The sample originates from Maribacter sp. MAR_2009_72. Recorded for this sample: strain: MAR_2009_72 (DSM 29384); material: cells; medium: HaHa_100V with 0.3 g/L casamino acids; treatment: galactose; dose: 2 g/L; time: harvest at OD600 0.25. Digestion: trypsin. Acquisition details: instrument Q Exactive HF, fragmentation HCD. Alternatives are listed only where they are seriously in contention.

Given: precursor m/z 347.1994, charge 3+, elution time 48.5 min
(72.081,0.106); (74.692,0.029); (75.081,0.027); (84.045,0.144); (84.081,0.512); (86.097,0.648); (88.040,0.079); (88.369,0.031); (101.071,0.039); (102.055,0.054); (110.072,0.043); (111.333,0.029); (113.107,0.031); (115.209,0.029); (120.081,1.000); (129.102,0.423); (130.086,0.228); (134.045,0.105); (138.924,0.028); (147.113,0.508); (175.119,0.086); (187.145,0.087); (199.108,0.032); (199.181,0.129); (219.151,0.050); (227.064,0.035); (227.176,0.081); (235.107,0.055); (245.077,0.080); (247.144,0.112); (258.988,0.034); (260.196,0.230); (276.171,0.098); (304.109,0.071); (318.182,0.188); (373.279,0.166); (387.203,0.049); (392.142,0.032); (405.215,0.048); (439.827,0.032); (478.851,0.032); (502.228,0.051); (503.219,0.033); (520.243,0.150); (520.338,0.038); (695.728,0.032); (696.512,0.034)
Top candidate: KFEDFLIK (0.99)
Elemental formula: C51H78N10O13
Bond coverage: 6 of 7
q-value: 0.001
Neutral mass: 1038.576 Da
Labelled peaks:
84.045 → imm. E-H2O
84.081 → imm. K-NH3
86.097 → imm. L/I
88.040 → imm. D
102.055 → imm. E
120.081 → imm. F
129.102 → y1-H2O
130.086 → y1-NH3
147.113 → y1
187.145 → y3 2+
199.181 → internal-LI-CO
227.176 → internal-LI
245.077 → internal-ED
260.196 → y2
276.171 → b2
373.279 → y3
387.203 → b3-H2O
405.215 → b3
502.228 → b4-H2O
503.219 → b4-NH3
520.243 → b4